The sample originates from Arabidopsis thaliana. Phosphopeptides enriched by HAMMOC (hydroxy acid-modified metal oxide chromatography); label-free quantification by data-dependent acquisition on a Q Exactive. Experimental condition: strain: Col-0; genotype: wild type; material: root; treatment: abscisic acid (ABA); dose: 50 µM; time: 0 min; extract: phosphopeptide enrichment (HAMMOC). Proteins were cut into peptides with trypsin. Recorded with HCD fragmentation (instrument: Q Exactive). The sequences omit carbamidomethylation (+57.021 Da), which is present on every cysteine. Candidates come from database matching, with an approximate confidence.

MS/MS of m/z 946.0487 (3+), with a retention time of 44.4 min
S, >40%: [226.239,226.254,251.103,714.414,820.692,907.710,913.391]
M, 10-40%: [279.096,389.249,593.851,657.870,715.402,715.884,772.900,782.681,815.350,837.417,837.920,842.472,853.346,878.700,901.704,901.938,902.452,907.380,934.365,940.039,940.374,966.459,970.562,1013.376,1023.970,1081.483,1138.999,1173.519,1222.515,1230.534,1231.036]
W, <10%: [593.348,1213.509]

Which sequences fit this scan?
DYNS(ph)DDDEEEDDESKKQPEVTIR
Reliability: secure, 99%

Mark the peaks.
251.103 a2, 279.096 b2, 389.249 y3, 593.348 y10 2+, 593.851 y10 2+ isotope, 657.870 y11 2+, 714.414 y6, 772.900 y13 2+, 837.417 y14 2+, 837.920 y14 2+ isotope, 842.472 y7, 853.346 y21 3+, 901.938 y15 2+, 913.391 precursor-H3PO4 3+, 940.039 precursor-H2O 3+, 940.374 precursor-NH3 3+, 966.459 y16 2+, 970.562 y8, 1023.970 y17 2+, 1081.483 y18 2+, 1138.999 y19 2+, 1173.519 y20-H3PO4 2+, 1230.534 y21-H3PO4 2+, 1231.036 y21-H3PO4 2+ isotope